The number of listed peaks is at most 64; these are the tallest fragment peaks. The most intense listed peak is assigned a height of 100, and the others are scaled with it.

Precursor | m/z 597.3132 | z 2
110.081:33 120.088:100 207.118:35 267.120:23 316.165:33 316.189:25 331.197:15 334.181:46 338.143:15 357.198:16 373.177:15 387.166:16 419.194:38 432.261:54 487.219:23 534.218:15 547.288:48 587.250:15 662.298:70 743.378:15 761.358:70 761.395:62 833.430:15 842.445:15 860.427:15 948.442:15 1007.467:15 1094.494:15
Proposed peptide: VSFVVN[Deamidated]DREK (secure)
Formula: C52H84N14O18
Matched intensity: 43%
Bond coverage: 5 of 9
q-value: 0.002
Order not fixed by the main ion series: V1-F3, R8-K10
Peak annotations: 316.17 is b3-H2O; 334.18 is b3; 387.17 is internal N[Deamidated]DR; 432.26 is y3; 547.29 is y4; 662.30 is y5; 743.38 is y6-H2O; 761.40 is y6; 842.45 is y7-H2O; 860.43 is y7

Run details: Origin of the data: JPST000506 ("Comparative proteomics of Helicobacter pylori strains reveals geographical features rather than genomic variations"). Sample details: organism: Helicobacter pylori. Enzymatic digestion was performed using trypsin.